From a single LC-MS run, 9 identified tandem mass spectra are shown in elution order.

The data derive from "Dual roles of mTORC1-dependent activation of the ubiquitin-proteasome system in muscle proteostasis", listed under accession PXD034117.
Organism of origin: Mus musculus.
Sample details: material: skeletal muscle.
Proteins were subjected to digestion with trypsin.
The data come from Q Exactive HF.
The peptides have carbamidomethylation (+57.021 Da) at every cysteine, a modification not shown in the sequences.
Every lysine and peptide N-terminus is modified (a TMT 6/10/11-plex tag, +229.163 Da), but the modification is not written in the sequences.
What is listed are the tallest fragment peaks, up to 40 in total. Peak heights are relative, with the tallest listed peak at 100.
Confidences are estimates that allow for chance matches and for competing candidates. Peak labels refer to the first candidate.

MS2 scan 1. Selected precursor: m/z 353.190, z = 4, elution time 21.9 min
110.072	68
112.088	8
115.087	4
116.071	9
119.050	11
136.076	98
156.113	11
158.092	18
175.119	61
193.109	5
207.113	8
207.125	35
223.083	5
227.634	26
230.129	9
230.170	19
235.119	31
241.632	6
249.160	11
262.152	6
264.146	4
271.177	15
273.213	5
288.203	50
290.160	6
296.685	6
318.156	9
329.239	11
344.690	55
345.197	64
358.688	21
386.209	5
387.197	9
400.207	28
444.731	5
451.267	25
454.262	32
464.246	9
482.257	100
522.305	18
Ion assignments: 482.26 b(2), 136.08 immonium Y, 110.07 immonium H, 345.20 b(1), 175.12 y(1), 288.20 y(2), 207.13 internal HP-CO, 454.26 a(2), 235.12 internal HP, 400.21 b(5)-H2O^2, 451.27 y(3), 358.69 b(4)^2, 230.17 tag ion, 158.09 y(1)-NH3, 522.31 y(4), 271.18 y(2)-NH3, 464.25 b(2)-H2O, 112.09 immonium R-NH3, 241.63 b(2)^2, 290.16 b(3)^2, 444.73 b(6)^2
Putative peptide: DHPHTAAYLR (90%)
Calculated mass: 1408.7414 Da
Bond coverage: 8 of 9

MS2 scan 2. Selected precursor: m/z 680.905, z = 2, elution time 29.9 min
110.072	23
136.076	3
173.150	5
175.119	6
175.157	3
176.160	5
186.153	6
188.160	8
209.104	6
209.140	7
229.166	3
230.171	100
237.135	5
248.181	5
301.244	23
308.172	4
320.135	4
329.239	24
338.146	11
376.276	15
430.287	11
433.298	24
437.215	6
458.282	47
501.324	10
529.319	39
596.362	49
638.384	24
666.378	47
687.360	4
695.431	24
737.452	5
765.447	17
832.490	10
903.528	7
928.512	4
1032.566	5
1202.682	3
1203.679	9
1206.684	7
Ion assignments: 230.17 tag ion, 596.36 y(3), 458.28 b(2), 666.38 b(4), 529.32 b(3), 433.30 y(2), 695.43 y(4), 329.24 b(1), 638.38 a(4), 301.24 a(1), 110.07 immonium H, 765.45 b(5), 376.28 y(1), 430.29 a(2), 338.15 internal EAH, 501.32 a(3), 832.49 y(5), 903.53 y(6), 209.14 internal HV-CO, 209.10 internal AH, 437.22 internal EAHV, 1032.57 y(7), 737.45 a(5), 237.14 internal HV, 308.17 internal AHV, 320.14 internal EAH-H2O, 928.51 b(6), 136.08 immonium Y
Putative peptide: VEAHVYGK (99%)
Calculated mass: 1359.7916 Da
Bond coverage: 7 of 7

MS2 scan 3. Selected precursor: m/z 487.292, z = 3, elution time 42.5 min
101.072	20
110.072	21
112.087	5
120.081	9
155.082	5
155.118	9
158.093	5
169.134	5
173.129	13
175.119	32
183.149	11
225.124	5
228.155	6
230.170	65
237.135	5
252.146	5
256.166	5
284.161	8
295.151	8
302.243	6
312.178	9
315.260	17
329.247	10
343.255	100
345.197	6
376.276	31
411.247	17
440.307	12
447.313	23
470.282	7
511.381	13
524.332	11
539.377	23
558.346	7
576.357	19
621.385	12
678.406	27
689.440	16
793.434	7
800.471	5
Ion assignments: 343.26 b(1), 230.17 tag ion, 175.12 y(1), 678.41 y(6), 539.38 b(3), 110.07 immonium H, 101.07 immonium Q, 315.26 a(1), 411.25 y(3), 511.38 a(3), 440.31 b(2), 621.39 y(5), 524.33 y(4), 312.18 y(2), 295.15 y(2)-NH3, 793.43 y(7), 237.14 internal VH, 112.09 immonium R-NH3, 158.09 y(1)-NH3, 155.08 internal GP
Putative peptide: LPVQN[Deamidated]GPIVHR (99%)
Calculated mass: 1458.8510 Da
Bond coverage: 10 of 10

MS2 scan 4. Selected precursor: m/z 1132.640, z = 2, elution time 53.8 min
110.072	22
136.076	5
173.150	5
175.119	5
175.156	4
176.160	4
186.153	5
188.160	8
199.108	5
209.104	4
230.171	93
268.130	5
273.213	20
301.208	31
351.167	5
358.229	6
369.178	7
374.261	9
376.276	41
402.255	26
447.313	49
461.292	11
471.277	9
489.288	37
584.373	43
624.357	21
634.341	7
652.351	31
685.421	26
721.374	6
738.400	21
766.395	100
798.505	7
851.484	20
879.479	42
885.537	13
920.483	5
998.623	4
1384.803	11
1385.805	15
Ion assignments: 766.40 b(5), 230.17 tag ion, 447.31 y(2), 584.37 y(3), 879.48 b(6), 376.28 y(1), 489.29 b(3), 301.21 b(1), 652.35 b(4), 685.42 y(4), 402.26 b(2), 110.07 immonium H, 624.36 a(4), 738.40 a(5), 851.48 a(6), 273.21 a(1), 1385.81 y(11) 13C, 885.54 y(6), 461.29 a(3), 1384.80 y(11), 471.28 b(3)-H2O, 374.26 a(2), 798.51 y(5), 634.34 b(4)-H2O, 199.11 internal PT, 136.08 immonium Y, 998.62 y(7), 209.10 internal HA
Putative peptide: ATSYNLPTSTLSLTHAK at M+1 (99%)
Calculated mass: 2262.2625 Da
Bond coverage: 13 of 16

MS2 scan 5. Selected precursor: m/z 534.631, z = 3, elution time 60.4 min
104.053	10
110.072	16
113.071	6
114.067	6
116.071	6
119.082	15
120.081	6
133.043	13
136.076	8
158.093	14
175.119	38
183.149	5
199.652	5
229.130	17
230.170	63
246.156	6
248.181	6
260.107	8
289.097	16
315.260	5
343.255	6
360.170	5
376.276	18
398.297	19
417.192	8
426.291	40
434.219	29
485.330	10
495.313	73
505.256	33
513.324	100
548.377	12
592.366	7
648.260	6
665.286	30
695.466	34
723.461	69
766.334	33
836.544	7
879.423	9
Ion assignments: 513.32 b(3), 495.31 b(3)-H2O, 723.46 b(5), 230.17 tag ion, 426.29 b(2), 175.12 y(1), 695.47 a(5), 766.33 y(7), 505.26 y(5), 665.29 y(6), 434.22 y(4), 398.30 a(2), 229.13 y(2)-NH3, 289.10 internal CAG, 158.09 y(1)-NH3, 133.04 immonium C(cam), 104.05 immonium M, 485.33 a(3), 879.42 y(8), 417.19 y(4)-NH3, 260.11 internal AGM, 592.37 b(4)-H2O, 836.54 b(6), 246.16 y(2), 648.26 y(6)-NH3, 360.17 y(3)-NH3
Putative peptide: PVSPLLTCAGMAR (99%)
Calculated mass: 1600.8632 Da
Bond coverage: 9 of 12

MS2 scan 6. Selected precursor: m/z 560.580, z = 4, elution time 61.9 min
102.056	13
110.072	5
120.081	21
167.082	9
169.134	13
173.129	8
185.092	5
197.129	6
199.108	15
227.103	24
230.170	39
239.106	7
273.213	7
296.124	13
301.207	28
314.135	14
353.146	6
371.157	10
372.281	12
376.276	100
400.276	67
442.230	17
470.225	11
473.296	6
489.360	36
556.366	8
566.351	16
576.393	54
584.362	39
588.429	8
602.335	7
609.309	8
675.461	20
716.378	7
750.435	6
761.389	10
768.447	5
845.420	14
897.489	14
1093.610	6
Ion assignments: 376.28 y(1), 400.28 b(2), 576.39 y(3), 230.17 tag ion, 584.36 b(4), 489.36 y(2), 301.21 b(1), 227.10 internal EP, 675.46 y(4), 566.35 b(4)-H2O, 199.11 internal EP-CO, 314.14 internal PSE, 897.49 b(7), 169.13 internal VP-CO, 296.12 internal PSE-H2O, 102.06 immonium E, 372.28 a(2), 470.23 internal PESGV, 371.16 internal PESG, 167.08 internal PS-H2O, 556.37 a(4), 273.21 a(1), 750.44 b(6)-H2O, 197.13 internal VP, 1093.61 b(9), 185.09 internal PS, 768.45 b(6)
Putative peptide: AVPSPSEPVPESGVVSIK at M+2 (99%)
Calculated mass: 2236.2720 Da
Bond coverage: 10 of 17

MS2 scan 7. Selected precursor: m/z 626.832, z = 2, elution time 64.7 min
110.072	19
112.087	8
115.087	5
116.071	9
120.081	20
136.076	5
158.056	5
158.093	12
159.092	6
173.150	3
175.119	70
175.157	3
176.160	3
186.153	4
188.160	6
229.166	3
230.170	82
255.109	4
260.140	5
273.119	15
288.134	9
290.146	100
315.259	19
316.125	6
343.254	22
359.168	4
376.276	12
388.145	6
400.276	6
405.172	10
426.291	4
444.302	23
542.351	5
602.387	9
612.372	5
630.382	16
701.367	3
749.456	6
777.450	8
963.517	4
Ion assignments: 290.15 y(2), 230.17 tag ion, 175.12 y(1), 444.30 b(2), 343.25 b(1), 120.08 immonium F, 315.26 a(1), 630.38 b(3), 273.12 y(2)-NH3, 158.09 y(1)-NH3, 405.17 y(3), 602.39 a(3), 288.13 internal TW, 777.45 b(4), 112.09 immonium R-NH3, 749.46 a(4), 388.15 y(3)-NH3, 159.09 immonium W, 260.14 internal TW-CO, 612.37 b(3)-H2O, 426.29 b(2)-H2O, 963.52 b(6)
Putative peptide: ITWFAN[Deamidated]DR (99%)
Calculated mass: 1251.6451 Da
Bond coverage: 7 of 7

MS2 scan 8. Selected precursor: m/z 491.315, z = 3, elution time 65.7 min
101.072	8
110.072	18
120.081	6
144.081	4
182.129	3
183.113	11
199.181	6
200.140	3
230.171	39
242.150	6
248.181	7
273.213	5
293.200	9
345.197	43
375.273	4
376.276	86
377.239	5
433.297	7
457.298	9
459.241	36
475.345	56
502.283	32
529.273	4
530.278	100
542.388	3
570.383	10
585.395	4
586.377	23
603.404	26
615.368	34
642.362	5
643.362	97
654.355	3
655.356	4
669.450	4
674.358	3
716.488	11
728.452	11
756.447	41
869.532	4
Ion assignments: 530.28 b(3), 643.36 b(4), 376.28 y(1), 475.35 y(2), 345.20 b(1), 756.45 b(5), 230.17 tag ion, 459.24 b(2), 615.37 a(4), 502.28 a(3), 603.40 y(3), 586.38 y(3)-NH3, 716.49 y(4), 728.45 a(5), 101.07 immonium Q, 242.15 internal LQ, 869.53 b(6), 585.40 y(3)-H2O
Putative peptide: N[Deamidated]NALLLQVK (98%)
Calculated mass: 1470.9176 Da
Bond coverage: 8 of 8

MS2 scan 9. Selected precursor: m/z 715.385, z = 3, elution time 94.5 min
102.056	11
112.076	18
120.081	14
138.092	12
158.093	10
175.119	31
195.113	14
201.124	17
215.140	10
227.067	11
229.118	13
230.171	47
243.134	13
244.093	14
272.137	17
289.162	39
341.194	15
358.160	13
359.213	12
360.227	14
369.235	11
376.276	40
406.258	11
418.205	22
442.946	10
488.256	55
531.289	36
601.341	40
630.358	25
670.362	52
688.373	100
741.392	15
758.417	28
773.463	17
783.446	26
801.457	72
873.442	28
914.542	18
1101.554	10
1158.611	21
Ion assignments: 688.37 b(4), 801.46 b(5), 488.26 b(2), 670.36 b(4)-H2O, 230.17 tag ion, 601.34 b(3), 289.16 y(2), 531.29 y(4), 175.12 y(1), 758.42 y(6), 873.44 y(7), 783.45 b(5)-H2O, 630.36 y(5), 418.21 y(3), 1158.61 b(8), 914.54 b(6), 773.46 a(5), 201.12 internal IS, 272.14 y(2)-NH3, 741.39 y(6)-NH3, 244.09 internal N[Deamidated]Q, 243.13 internal EI, 358.16 internal LED, 229.12 internal DL, 359.21 b(1), 102.06 immonium E, 158.09 y(1)-NH3, 1101.55 y(9), 215.14 internal EI-CO
Putative peptide: EEISLLEDLN[Deamidated]QVIENR (98%)
Calculated mass: 2143.1211 Da
Bond coverage: 15 of 15